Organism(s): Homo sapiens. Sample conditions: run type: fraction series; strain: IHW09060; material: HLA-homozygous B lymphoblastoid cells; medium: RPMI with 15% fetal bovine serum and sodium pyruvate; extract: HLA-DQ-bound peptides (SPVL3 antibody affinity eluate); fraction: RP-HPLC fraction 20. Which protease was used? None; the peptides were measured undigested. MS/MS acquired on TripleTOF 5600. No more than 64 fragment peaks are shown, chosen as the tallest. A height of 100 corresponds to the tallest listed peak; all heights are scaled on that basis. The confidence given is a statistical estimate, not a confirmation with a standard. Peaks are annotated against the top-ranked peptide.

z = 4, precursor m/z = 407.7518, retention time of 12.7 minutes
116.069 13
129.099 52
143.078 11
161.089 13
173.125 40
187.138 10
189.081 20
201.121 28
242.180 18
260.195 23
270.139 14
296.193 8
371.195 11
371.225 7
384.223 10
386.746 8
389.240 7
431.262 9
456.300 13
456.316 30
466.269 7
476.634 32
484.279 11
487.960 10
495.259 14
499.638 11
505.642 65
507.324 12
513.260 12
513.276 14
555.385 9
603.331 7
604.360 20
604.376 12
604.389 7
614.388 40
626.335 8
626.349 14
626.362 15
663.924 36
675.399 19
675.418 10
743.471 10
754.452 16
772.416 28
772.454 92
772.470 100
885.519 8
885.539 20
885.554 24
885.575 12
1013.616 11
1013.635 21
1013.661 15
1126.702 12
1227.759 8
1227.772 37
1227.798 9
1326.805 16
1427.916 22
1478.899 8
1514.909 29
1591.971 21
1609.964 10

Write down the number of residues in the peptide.
Residue count: 15.

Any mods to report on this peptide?
None.

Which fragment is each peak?
260.195,y2 +LK
389.240,y3 +E
604.360,y5 +SK
675.399,y6 +A
772.454,y7 +P
885.539,y8 +I
1013.635,y9 +K
507.324,y9²⁺
1126.702,y10 +I
1227.772,y11 +T
614.388,y11²⁺
1326.805,y12 +V
663.924,y12²⁺
1427.916,y13 +T
476.634,y13³⁺
1514.909,y14 +S
505.642,y14³⁺
201.121,b2 +LS
743.471,b7
129.099,y1-H2O
371.225,y3-H2O
754.452,y7-H2O
484.279,b5-H2O
173.125,a2
384.223,int(PASK)
456.316,int(TIKI)
513.260,int(PASKE)
626.349,int(PASKEL)

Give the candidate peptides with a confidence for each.
LSTVTIKIPASKELK
Confidence: confident, 99%
Not ruled out: none close

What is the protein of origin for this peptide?
Complement C3 (C3, Q2UVX4, Bos taurus), residues 83 to 97.

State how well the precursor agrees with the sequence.
The expected m/z is 407.7553, making the error -8.5 ppm.

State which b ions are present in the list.
b2 and b7.

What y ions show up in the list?
y2, y3, y5, y6, y7, y8, y9, y10, y11, y12, y13 and y14.